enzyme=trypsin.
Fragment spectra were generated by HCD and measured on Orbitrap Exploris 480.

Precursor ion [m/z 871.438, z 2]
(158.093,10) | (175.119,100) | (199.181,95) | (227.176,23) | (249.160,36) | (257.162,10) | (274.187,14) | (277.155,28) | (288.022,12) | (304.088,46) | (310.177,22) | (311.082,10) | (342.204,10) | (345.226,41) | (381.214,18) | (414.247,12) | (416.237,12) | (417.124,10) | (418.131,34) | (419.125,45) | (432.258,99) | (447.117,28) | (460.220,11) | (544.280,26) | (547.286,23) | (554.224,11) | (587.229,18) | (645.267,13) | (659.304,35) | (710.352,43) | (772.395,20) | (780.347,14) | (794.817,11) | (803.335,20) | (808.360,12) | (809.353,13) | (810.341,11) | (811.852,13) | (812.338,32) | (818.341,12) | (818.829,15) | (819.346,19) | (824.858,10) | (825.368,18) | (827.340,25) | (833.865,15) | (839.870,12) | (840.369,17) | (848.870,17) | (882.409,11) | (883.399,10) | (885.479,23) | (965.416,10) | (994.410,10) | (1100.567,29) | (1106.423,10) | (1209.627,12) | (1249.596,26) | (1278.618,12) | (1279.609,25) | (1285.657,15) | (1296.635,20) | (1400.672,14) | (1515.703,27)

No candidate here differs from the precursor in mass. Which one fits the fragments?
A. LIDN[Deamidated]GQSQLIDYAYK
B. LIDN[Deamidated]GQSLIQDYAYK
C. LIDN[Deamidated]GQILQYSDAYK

A fits best. Matching the b and y ions to the spectrum gives 12 for A, 10 for B and 8 for C.

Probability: 0.99
Labelled peaks:
| m/z | ion |
|---|---|
| 199.181 | a2 |
| 227.176 | b2 |
| 310.177 | y2 |
| 342.204 | b3 |
| 381.214 | y3 |
| 544.280 | y4 |
| 659.304 | y5 |
| 772.395 | y6 |
| 840.369 | b8-17 |
| 885.479 | y7 |
| 1100.567 | y9 |
| 1285.657 | y11 |
| 1400.672 | y12 |
| 1515.703 | y13 |